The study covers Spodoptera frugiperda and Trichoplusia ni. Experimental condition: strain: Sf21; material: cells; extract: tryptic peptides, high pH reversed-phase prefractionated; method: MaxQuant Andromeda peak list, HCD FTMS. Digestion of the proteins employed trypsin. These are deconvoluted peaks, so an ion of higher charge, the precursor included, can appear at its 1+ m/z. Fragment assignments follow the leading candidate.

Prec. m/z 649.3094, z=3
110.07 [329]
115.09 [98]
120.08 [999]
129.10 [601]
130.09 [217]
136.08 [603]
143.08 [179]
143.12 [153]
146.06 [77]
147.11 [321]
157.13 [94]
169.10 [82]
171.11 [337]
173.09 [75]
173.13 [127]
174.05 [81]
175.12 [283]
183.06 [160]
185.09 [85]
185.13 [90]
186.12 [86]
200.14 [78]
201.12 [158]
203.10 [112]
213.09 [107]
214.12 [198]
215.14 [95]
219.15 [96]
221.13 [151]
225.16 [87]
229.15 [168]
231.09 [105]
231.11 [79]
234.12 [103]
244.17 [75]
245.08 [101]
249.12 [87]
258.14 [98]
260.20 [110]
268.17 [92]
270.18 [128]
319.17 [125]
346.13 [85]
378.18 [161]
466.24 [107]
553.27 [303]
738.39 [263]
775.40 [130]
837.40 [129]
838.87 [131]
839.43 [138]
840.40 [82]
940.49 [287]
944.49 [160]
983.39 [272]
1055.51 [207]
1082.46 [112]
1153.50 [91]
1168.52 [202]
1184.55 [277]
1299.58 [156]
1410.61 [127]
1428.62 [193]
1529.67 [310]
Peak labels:
ion	m/z
y(1)	175.12
y(3)	319.17
y(4)	466.24
y(5)	553.27
y(7)	738.39
y(8)	839.43
y(9)	940.49
y(10)	1055.51
y(11)	1184.55
y(12)	1299.58
y(13)	1428.62
y(14)	1529.67
y(15) 2+	838.87
b(2)	171.11
b(3)	270.18
y(13)-H2O	1410.61
a(2)	143.12
int(TED)	346.13
Imm-F	120.08
Plausible peptides: {"IGVFTEDEDTTGKSFSGR": 0.99}
Modified residues: none
Elemental formula: C83H128N22O32
Monoisotopic mass: 1944.9065 Da
Intensity explained: 41%
Bond coverage: 14 of 17
Observed mass: 1944.906 Da